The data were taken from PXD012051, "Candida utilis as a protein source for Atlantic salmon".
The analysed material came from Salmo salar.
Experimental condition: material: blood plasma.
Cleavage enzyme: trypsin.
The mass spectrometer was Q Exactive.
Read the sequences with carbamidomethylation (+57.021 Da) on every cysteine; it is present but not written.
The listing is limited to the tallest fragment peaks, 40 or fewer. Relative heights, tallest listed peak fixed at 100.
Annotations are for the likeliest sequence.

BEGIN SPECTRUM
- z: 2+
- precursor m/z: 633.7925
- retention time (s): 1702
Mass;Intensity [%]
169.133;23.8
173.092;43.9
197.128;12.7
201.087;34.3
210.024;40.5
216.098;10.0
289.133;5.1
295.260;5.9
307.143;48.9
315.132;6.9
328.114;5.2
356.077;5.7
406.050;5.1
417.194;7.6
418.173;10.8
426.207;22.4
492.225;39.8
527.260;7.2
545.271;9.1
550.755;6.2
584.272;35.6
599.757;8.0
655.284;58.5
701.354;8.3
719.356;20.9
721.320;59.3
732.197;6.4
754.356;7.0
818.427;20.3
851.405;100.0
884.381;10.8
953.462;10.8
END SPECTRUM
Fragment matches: 307.14 y2+; 492.23 y4+; 655.28 y5+; 754.36 y6+; 851.41 y7+; 426.21 y7++; 201.09 b2+; 315.13 b3+; 289.13 y2-H2O+; 417.19 y3-H2O+; 418.17 y3-NH3+; 173.09 a2+; 169.13 internal-PV-CO; 197.13 internal-PV; 216.10 internal-NT; 545.27 internal-PVYGQ
Ranked matches:
1. AENTPVYGQCK | confident, 99%
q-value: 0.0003
Protein's organism: Salmo salar
Neutral mass: 1265.570 Da
Residues whose order the peaks leave open: A1-E2, G8-Q9, C10-K11